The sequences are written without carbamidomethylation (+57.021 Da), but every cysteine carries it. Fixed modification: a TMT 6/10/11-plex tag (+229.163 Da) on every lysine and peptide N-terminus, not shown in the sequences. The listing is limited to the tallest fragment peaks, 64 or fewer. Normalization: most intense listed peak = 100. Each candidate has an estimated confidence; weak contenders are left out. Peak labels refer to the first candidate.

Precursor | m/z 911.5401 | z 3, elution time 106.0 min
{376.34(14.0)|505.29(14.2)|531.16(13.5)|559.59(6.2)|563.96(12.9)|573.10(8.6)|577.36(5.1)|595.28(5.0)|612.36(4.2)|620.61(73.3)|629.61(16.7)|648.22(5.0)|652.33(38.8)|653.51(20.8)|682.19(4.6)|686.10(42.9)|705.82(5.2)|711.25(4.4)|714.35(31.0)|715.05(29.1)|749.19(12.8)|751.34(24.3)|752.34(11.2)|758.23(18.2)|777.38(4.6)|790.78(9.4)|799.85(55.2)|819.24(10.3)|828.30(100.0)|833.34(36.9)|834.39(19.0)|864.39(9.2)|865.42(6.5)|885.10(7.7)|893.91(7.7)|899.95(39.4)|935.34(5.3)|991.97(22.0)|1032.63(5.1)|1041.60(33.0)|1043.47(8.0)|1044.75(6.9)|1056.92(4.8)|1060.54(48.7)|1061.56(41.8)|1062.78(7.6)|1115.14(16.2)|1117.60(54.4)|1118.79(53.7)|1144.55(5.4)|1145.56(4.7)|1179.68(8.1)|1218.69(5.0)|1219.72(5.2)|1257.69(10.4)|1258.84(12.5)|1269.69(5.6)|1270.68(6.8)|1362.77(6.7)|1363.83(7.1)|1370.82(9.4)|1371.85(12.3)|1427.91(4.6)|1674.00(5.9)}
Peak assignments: 376.34 y1 or y4 2+, 505.29 y2, 577.36 b3, 648.22 b4, 652.33 y3, 653.51 y3 13C, 686.10 b11 2+, 714.35 b12 2+, 751.34 y4, 752.34 y4 13C, 758.23 b13 2+, 833.34 b6, 834.39 b6 13C, 864.39 y5, 865.42 y5 13C, 991.97 b18 2+, 1041.60 b19 2+, 1060.54 y7, 1061.56 y7 13C, 1115.14 b20 2+, 1117.60 y8, 1144.55 b9, 1145.56 b9 13C, 1218.69 y9, 1257.69 b10, 1362.77 y11, 1363.83 y11 13C, 1370.82 b11, 1427.91 b12
Leading candidate: SLFAGQPLTILGSTGPVLVFEK
Certainty: 99%
Modifications: only the fixed ones
Formula: C123[13C]8H212N26[15N]2O34
Error: +2.0 ppm
Intensity explained: 49%
Cleavages seen: 14 of 21
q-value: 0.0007
Species: Homo sapiens
Precursor neutral mass: 2731.598 Da
Stretches of unproven order: S1-F3, G5-Q6, P7-T9, P16-V17, E21-K22

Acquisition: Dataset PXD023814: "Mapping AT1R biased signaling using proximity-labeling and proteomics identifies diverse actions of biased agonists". The sample was taken from Homo sapiens. The sample: material: cells (streptavidin-enriched proximity-labeled proteins); genotype: doxycycline-inducible AT1R-APEX overexpression; extract: biotin-streptavidin enrichment; method: TMT multiplexed labeling, Orbitrap. Proteins were subjected to digestion with trypsin. The data were collected using CID fragmentation. The fragment scans are low resolution (about ±0.5 m/z).